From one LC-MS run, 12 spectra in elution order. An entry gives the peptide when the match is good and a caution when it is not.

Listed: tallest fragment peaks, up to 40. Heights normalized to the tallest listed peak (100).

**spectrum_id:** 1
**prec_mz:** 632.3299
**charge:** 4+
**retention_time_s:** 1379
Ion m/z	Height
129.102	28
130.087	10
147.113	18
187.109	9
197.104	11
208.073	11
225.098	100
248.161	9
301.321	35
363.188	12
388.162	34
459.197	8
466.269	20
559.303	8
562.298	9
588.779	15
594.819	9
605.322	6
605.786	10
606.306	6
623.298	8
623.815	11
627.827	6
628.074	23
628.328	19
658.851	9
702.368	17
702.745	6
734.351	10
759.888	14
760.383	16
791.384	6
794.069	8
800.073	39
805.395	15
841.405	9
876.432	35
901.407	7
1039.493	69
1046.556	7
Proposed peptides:
1. KPTRPAAASQDSQAADGAGRASLATK (very likely)
Matched peaks: 147.113 y1, 248.161 y2, 466.269 y10^2+, 1046.556 y11, 559.303 y12^2+, 594.819 y13^2+, 658.851 y14^2+, 702.368 y15^2+, 759.888 y16^2+, 800.073 y25^3+, 562.298 b11^2+, 760.383 b24^3+, 794.069 b25^3+, 129.102 y1-18, 130.087 y1-17, 1039.493 b22-17^2+, 627.827 parent-18^4+, 628.074 parent-17^4+, 628.328 parent-17^4+ 13C
Looks chimeric with: SHYAAEEISEK (2+, m/z 632.30): 225.098 b2, 363.188 y3, 388.162 b3, 459.197 b4, 734.351 y6, 805.395 y7, 876.432 y8, 901.407 b8

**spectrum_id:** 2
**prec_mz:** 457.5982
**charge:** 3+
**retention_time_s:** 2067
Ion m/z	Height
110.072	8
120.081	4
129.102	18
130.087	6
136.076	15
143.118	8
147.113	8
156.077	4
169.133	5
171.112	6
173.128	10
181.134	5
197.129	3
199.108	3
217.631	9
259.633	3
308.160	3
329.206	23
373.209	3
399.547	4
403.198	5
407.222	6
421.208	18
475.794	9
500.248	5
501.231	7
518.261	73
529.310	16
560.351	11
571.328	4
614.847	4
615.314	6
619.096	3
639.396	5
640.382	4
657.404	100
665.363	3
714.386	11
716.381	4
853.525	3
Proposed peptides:
1. KYEPPVPTRVGK (near certain)
Matched peaks: 147.113 y1, 560.351 y5, 657.404 y6, 329.206 y6^2+, 853.525 y8, 475.794 y9^2+, 421.208 b3, 518.261 b4, 259.633 b4^2+, 615.314 b5, 308.160 b5^2+, 714.386 b6, 129.102 y1-18, 130.087 y1-17, 639.396 y6-18, 640.382 y6-17, 403.198 b3-18, 500.248 b4-18, 501.231 b4-17, 169.133 internal PV-28, 171.112 internal PT-28, 197.129 internal PV, 199.108 internal PT, 136.076 imm(Y)

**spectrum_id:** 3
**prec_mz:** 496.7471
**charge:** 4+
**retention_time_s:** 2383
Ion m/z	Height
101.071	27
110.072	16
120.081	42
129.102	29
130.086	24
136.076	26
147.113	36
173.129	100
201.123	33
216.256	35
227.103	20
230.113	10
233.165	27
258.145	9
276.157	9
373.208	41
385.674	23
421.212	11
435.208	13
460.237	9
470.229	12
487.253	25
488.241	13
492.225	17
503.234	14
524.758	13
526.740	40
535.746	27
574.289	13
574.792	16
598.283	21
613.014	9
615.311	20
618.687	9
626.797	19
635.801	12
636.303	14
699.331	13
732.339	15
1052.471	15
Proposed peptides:
1. TVPERFHCVGGSVQNPEK (very likely)
Matched peaks: 147.113 y1, 276.157 y2, 373.208 y3, 487.253 y4, 615.311 y5, 201.123 b2, 635.801 b12^2+, 129.102 y1-18, 130.086 y1-17, 258.145 y2-18, 470.229 y4-17, 598.283 y5-17, 421.212 y8-17^2+, 626.797 b12-18^2+, 173.129 a2, 227.103 internal PE, 101.071 imm(Q), 110.072 imm(H), 120.081 imm(F), 636.303 b12^2+ 13C

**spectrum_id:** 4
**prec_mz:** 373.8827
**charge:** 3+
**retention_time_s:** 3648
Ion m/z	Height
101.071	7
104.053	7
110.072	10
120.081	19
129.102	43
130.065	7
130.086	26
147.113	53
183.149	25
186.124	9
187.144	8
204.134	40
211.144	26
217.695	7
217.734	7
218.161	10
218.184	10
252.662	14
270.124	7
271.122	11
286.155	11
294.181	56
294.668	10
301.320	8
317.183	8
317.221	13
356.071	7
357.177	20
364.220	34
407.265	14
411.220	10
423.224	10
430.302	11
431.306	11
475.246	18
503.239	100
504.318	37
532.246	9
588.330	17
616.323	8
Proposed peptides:
1. MRTNLPIFK (near certain)
Matched peaks: 147.113 y1, 294.181 y2, 407.265 y3, 204.134 y3^2+, 504.318 y4, 252.662 y4^2+, 503.239 b4, 616.323 b5, 129.102 y1-18, 130.086 y1-17, 271.122 b2-17, 475.246 a4, 588.330 a5, 183.149 internal LP-28, 211.144 internal LP, 104.053 imm(M), 120.081 imm(F)

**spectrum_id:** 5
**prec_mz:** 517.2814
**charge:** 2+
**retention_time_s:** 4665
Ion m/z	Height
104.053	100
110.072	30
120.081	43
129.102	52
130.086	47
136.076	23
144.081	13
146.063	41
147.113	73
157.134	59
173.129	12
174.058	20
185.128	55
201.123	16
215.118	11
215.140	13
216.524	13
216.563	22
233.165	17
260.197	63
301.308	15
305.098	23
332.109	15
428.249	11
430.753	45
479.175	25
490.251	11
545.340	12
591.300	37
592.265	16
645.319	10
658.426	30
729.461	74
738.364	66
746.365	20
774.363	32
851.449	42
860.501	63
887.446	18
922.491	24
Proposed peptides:
1. [+42.0106]-MMAIRELK (near certain)
Matched peaks: 147.113 y1, 260.197 y2, 545.340 y4, 658.426 y5, 729.461 y6, 860.501 y7, 430.753 y7^2+, 174.058 b1, 305.098 b2, 645.319 b5, 774.363 b6, 887.446 b7, 129.102 y1-18, 130.086 y1-17, 146.063 a1, 746.365 a6, 157.134 internal AI-28, 185.128 internal AI, 104.053 imm(M)

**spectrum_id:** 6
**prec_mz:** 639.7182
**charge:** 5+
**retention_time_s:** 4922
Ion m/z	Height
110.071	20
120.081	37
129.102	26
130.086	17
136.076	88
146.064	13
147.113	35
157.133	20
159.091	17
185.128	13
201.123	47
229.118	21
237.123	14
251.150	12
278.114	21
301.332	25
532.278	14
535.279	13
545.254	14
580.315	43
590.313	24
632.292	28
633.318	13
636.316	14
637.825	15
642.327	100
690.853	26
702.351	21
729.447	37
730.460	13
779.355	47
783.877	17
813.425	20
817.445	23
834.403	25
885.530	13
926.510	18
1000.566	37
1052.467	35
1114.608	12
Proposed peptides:
1. HLNQGVRTYVDPFTYEDPNQAVREFAK (very likely)
Matched peaks: 147.113 y1, 580.315 y10^2+, 637.825 y11^2+, 702.351 y12^2+, 783.877 y13^2+, 834.403 y14^2+, 251.150 b2, 535.279 b9^2+, 642.327 b11^2+, 690.853 b12^2+, 129.102 y1-18, 130.086 y1-17, 201.123 y2-17, 633.318 b11-18^2+, 636.316 parent-17^5+, 110.071 imm(H), 120.081 imm(F), 136.076 imm(Y)

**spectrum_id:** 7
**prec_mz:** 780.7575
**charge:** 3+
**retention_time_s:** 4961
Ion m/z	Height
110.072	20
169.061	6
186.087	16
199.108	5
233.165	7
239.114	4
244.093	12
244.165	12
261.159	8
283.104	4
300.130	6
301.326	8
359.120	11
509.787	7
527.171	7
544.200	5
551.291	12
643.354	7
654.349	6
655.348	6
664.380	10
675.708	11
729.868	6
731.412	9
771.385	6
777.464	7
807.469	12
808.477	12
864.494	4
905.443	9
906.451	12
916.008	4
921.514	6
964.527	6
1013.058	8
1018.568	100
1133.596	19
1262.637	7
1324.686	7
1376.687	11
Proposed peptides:
1. LFIATAVDGKPEYFPTISSRK (toss-up)
Matched peaks: 1324.686 y11, 261.159 b2, 233.165 a2
Looks chimeric with: GQNEDPGSLLTQFR (2+, m/z 781.38): 186.087 b2, 300.130 b3, 544.200 b5, 551.291 y4, 664.380 y5, 777.464 y6, 864.494 y7, 921.514 y8, 1018.568 y9, 1133.596 y10, 1262.637 y11, 1376.687 y12

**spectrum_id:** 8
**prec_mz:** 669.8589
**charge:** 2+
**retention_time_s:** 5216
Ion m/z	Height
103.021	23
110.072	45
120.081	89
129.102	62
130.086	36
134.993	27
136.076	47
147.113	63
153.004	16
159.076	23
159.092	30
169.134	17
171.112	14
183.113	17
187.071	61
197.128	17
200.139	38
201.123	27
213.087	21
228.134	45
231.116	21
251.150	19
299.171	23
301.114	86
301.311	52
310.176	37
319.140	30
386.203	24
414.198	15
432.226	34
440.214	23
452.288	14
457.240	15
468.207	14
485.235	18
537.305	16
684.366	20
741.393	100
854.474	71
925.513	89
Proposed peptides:
1. GENLAIGFNIYK (near certain)
Matched peaks: 147.113 y1, 310.176 y2, 537.305 y4, 684.366 y5, 741.393 y6, 854.474 y7, 925.513 y8, 187.071 b2, 301.114 b3, 414.198 b4, 485.235 b5, 129.102 y1-18, 130.086 y1-17, 468.207 b5-17, 159.076 a2, 386.203 a4, 457.240 a5, 171.112 internal IG, 200.139 internal NL-28, 228.134 internal NL, 299.171 internal NLA, 319.140 internal GFN, 432.226 internal IGFN, 120.081 imm(F), 136.076 imm(Y)

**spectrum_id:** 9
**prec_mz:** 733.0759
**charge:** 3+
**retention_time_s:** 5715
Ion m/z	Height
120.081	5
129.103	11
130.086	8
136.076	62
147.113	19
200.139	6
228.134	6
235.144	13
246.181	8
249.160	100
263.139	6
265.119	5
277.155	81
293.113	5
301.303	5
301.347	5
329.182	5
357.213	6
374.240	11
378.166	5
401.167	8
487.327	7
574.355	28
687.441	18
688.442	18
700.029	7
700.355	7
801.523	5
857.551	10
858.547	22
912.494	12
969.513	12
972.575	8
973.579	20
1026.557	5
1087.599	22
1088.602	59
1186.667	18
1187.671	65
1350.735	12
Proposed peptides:
1. VRIFTYLIGREAAFADNLK (toss-up)
Matched peaks: 147.113 y1, 374.240 y3, 912.494 b16^2+, 969.513 b17^2+, 129.103 y1-18, 130.086 y1-17, 357.213 y3-17, 120.081 b2-17^2+, 136.076 imm(Y)

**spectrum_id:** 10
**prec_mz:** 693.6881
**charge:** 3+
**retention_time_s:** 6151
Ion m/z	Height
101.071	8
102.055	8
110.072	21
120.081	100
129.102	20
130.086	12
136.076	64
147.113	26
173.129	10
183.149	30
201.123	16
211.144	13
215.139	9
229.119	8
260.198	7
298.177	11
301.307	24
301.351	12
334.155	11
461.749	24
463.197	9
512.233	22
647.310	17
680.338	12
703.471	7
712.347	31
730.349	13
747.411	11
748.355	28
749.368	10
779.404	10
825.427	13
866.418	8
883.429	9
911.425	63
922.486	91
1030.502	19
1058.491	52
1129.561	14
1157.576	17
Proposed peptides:
1. REVFDTYFVPISISYDK (near certain)
Matched peaks: 147.113 y1, 512.233 y4, 712.347 y6, 825.427 y7, 922.486 y8, 461.749 y8^2+, 647.310 b5, 748.355 b6, 911.425 b7, 1058.491 b8, 1157.576 b9, 129.102 y1-18, 130.086 y1-17, 730.349 b6-18, 883.429 a7, 1030.502 a8, 1129.561 a9, 173.129 internal IS-28, 183.149 internal PI-28, 201.123 internal IS, 211.144 internal PI, 229.119 internal EV, 298.177 internal PIS, 102.055 imm(E), 120.081 imm(F), 136.076 imm(Y)

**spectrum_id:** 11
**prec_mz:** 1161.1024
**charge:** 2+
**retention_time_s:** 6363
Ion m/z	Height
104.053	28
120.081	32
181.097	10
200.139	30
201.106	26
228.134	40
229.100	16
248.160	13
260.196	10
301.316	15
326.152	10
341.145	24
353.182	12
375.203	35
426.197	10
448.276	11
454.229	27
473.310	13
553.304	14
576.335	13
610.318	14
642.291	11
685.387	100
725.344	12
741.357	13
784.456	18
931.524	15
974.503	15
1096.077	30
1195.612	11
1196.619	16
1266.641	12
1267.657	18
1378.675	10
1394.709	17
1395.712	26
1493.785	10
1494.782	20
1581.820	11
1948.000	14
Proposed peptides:
1. NLFPENLVQACFQQIQTVTK (very likely)
Matched peaks: 248.160 y2, 448.276 y4, 576.335 y5, 1195.612 y10, 1266.641 y11, 1394.709 y12, 1493.785 y13, 228.134 b2, 375.203 b3, 200.139 a2, 341.145 internal PEN, 454.229 internal PENL, 120.081 imm(F), 1395.712 y12 13C

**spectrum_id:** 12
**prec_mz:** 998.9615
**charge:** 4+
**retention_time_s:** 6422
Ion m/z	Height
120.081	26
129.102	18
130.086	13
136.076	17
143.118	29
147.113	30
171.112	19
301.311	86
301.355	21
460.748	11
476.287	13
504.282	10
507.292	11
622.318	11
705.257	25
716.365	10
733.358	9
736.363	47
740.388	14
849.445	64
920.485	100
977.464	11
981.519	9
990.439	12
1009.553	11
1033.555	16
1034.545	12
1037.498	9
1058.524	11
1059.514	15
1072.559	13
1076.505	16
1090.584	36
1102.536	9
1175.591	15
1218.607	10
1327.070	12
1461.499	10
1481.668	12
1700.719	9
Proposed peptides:
1. GILGYTEDQVVSCDFNSNSHSSTFDAGAGIALNDNFVK (very likely)
Matched peaks: 147.113 y1, 507.292 y4, 622.318 y5, 736.363 y6, 849.445 y7, 920.485 y8, 460.748 y8^2+, 1033.555 y9, 1090.584 y10, 171.112 b2, 504.282 b5, 977.464 b9, 1175.591 b11, 129.102 y1-18, 130.086 y1-17, 716.365 b7-18, 1058.524 b10-18, 143.118 a2, 476.287 a5, 120.081 imm(F), 136.076 imm(Y)

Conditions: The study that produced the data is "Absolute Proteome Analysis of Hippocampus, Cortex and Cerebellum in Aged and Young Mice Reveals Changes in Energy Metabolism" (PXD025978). Source species: Mus musculus. The sample: strain: C57BL/10J; extract: SDS lysate, MED FASP LysC and trypsin digest. Protein cleavage by trypsin. Tandem mass spectra were obtained on Q Exactive HF by means of HCD fragmentation.